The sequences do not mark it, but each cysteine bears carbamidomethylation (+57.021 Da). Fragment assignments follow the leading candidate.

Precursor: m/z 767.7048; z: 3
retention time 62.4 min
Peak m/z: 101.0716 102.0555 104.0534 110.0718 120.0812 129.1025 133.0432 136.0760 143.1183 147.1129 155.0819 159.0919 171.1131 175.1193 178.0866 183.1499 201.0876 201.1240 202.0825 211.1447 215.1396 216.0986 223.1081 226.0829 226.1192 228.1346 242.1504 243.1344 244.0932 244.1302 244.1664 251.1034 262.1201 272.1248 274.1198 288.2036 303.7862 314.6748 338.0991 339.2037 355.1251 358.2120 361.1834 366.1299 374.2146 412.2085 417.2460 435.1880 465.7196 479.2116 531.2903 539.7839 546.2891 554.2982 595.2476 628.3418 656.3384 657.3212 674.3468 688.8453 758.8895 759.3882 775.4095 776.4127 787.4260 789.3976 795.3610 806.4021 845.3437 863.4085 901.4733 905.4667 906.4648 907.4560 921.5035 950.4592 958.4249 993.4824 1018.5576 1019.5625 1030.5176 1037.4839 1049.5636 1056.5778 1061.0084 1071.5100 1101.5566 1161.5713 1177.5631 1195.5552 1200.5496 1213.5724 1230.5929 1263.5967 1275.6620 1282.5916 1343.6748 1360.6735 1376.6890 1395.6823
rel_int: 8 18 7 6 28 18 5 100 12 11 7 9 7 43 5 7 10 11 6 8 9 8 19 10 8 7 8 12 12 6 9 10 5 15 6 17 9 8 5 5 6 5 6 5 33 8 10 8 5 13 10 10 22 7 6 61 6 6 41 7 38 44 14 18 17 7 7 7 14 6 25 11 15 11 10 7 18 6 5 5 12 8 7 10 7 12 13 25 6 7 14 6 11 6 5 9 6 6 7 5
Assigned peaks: 175.1193 (y1); 288.2036 (y2); 417.2460 (y3); 546.2891 (y4); 674.3468 (y5); 787.4260 (y6); 901.4733 (y7); 1030.5176 (y8); 1101.5566 (y9); 1230.5929 (y10); 1343.6748 (y11); 251.1034 (b2); 366.1299 (b3); 845.3437 (b8); 958.4249 (b9); 1071.5100 (b10); 1200.5496 (b11); 656.3384 (y5-H2O); 657.3212 (y5-NH3); 1213.5724 (y10-NH3); 1061.0084 (y19-NH3(2+)); 223.1081 (a2); 272.1248 (int AEA); 101.0716 (immonium Q); 102.0555 (immonium E); 110.0718 (immonium H); 136.0760 (immonium Y)
Top hit: YSDAEAHALLEAENLQEEIR (prob. 99%)
Chemical formula: C98H153N27O37; Monoisotopic mass: 2300.0921 Da; Bond coverage: 14 of 19; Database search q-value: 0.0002; Observed mass: 2300.093 Da

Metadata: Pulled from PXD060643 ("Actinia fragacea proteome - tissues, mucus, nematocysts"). The sample comes from Actinia fragacea. Sample conditions: extract: SDT buffer protein extract, trypsin digest. The sample was digested using trypsin. These are HCD spectra acquired on Q Exactive HF.